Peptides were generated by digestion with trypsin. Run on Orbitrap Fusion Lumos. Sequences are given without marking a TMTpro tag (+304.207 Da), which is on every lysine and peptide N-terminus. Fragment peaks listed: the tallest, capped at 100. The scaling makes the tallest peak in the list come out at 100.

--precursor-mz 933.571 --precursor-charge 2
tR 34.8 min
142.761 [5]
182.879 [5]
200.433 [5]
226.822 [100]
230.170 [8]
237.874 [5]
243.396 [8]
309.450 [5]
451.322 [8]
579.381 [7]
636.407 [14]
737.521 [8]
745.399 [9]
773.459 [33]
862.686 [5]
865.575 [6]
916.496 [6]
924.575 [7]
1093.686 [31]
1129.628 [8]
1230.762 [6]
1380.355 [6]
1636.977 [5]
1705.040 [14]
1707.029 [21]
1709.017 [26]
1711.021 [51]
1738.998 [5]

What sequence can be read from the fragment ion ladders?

The precursor sits at m/z 933.571 with charge 2+, so the neutral mass is 1865.127 Da.

The y series is read from the C-terminus and starts from water plus a proton (19.018):
y1 451.322: +432.304 = K(+304.21)
y2 579.381: +128.059 = Q
y3 636.407: +57.026 = G
y4 773.459: +137.052 = H
y(n) 1129.628: +356.169 = an unresolved gap
Gap from the last y ion to MH+: 736.51 = K(+304.21) with the terminal +304.21

Reading from the N-terminal end, the b series starts at a proton (1.007):
b1 737.521: +736.514 = K(+304.21) with the terminal +304.21
b2 865.575: +128.054 = Q
b4 1093.686: +228.111 = a gap that fits D + L/I, or E + V, or M + P (order open)
b5 1230.762: +137.076 = H
Interval from the last b ion to the full peptide (MH+ less H2O): 617.36 = an unresolved gap

These steps get as far as KQ[228.111 Da]HGQK, leaving the gaps open.

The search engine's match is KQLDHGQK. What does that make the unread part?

LD weighs 228.111, for the gap of 228.111.
Whole peptide: calculated 1865.130 Da, measured 1865.127.

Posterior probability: 99%
Matched peaks: y1 = 451.322, y2 = 579.381, y3 = 636.407, y4 = 773.459, y7 = 1129.628, b1 = 737.521, b2 = 865.575, b4 = 1093.686, b5 = 1230.762, parent-H2O++ = 924.575